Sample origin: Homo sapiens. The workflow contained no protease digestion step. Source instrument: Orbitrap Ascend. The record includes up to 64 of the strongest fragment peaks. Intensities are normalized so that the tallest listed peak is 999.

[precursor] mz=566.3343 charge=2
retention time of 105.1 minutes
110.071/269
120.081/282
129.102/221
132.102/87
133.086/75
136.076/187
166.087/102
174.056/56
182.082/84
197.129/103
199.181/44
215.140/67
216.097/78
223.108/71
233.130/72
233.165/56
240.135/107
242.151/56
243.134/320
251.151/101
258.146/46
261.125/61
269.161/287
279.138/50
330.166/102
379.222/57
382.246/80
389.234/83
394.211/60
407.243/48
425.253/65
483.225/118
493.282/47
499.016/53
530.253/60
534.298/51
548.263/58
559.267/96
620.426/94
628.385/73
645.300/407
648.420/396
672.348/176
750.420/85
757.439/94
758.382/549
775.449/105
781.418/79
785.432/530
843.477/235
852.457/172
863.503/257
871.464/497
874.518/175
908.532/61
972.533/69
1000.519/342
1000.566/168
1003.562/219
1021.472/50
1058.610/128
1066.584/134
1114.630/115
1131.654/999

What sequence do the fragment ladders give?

Taking the precursor at m/z 566.3343 with its charge of 2+, we get a neutral mass of 1130.654 Da.

Here is the y series, read from the C-terminus and starting from water plus a proton (19.018):
y1 132.102: +113.084 = L/I
y2 269.161: +137.059 = H
y3 382.246: +113.085 = L/I
y5 628.385: +246.139 = a gap that could be F + V
y6 775.449: +147.064 = F
y7 874.518: +99.069 = V
y8 1003.562: +129.044 = E
Step from the final y ion to the whole peptide (MH+): 128.10 = K

b series, read from the N-terminus, starting from a proton (1.007):
b2 258.146: +257.139 = a gap that could be E + K, or R + T
b ion 750.420: +492.274 = a gap (residues unknown)
b ion 863.503: +113.083 = L/I
b ion 1000.566: +137.063 = H
Subtracting water and the last b ion from MH+: 113.08 = L/I

What the steps support is KEVF(246.139 Da)LHL; they leave the rest open. I and L are not distinguished.

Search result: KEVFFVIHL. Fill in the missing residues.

246.139 = FV (calculated 246.137)
The whole peptide comes to 1130.649 Da, against 1130.654 measured.

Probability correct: 99%
Assignments:
1131.654  p
269.161  y2
120.081  Imm-F
110.071  Imm-H
863.503  b7
1003.562  y8
874.518  y7
1000.566  b8
240.135  b2-H2O
775.449  y6
251.151  y2-H2O
132.102  y1
750.420  b6
382.246  y3
628.385  y5
394.211  internal VFF
493.282  y8-H2O^2+
258.146  b2